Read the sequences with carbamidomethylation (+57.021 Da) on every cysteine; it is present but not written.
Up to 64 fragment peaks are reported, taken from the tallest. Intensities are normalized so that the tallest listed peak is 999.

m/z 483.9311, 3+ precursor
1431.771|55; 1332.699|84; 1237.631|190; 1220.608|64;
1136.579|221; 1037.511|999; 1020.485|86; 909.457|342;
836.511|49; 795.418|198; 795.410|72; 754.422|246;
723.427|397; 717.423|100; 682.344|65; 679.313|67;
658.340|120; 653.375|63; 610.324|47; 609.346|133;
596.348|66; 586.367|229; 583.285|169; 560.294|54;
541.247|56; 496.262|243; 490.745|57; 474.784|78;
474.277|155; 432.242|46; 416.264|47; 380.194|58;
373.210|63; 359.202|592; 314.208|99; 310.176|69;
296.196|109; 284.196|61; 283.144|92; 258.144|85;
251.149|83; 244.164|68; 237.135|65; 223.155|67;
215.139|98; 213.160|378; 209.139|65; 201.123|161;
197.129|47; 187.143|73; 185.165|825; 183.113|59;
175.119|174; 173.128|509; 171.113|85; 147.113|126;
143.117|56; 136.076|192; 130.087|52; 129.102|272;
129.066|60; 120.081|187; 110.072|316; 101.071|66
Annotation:
ion	m/z
y1	175.119
y3	359.202
y4	496.262
y5	609.346
y7	795.410
y8	909.457
y9²⁺	490.745
y10	1037.511
y11	1136.579
y12	1237.631
b2	213.160
b3	314.208
y10-NH3	1020.485
y12-NH3	1220.608
y13-H2O	1332.699
b3-H2O	296.196
a2	185.165
internal-GA-CO	101.071
internal-GA	129.066
internal-TV-CO	173.128
internal-TV-H2O	183.113
internal-LT-CO	187.143
internal-LT-H2O	197.129
internal-TV	201.123
internal-LT	215.139
internal-LH-CO	223.155
internal-LH	251.149
internal-TVG	258.144
internal-ELH	380.194
imm. H	110.072
Peptide matches:
1) VLTVGANGELHPSR - 99%
Elemental formula: C62H104N20O20
Theoretical neutral mass: 1448.7736 Da
Error: -1.5 ppm
Intensity explained: 63%
Residues whose order the peaks leave open: V1-L2, G8-E9, P12-S13

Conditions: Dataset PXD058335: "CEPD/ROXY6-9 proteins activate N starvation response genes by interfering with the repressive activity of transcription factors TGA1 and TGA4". The biological source of the sample is Arabidopsis thaliana. The sample: strain: Col-0; material: root; treatment: biotin 150 µM, 1 h; extract: streptavidin pull-down of biotinylated proteins. The protease here was trypsin. The instrument used was Q Exactive HF. Fragment m/z values are singly charged equivalents where a charge could be assigned, and as recorded otherwise.